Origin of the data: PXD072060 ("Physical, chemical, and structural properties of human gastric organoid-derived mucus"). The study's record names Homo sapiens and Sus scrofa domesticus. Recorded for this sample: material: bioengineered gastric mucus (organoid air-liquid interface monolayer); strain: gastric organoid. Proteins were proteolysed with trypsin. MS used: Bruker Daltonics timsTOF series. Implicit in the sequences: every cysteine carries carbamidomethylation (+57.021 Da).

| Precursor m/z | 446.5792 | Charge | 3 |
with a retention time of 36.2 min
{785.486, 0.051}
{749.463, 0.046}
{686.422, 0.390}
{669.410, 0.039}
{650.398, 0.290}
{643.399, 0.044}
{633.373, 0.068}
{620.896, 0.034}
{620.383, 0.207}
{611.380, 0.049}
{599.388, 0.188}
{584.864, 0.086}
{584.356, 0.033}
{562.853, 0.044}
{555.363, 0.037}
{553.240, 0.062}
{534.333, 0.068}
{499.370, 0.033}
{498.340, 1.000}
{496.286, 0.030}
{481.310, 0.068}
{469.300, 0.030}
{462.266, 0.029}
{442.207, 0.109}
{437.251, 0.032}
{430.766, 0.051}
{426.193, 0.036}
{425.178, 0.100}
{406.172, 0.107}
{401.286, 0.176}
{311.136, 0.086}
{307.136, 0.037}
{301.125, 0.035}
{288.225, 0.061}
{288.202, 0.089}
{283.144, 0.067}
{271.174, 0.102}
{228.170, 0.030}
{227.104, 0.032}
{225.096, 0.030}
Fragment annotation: {"y2-NH3": 271.174, "a2": 283.144, "y2": 288.202, "b2": 311.136, "y3": 401.286, "internal YNQ": 406.172, "b3": 425.178, "y4-NH3": 481.310, "y4": 498.340, "b4": 553.240, "y5": 599.388, "y6": 686.422, "y7": 785.486}
Candidate sequences: {"FYNQVSTPLLR": "confident"}
Calculated mass: 1336.7139 Da; Bonds covered: 8 of 10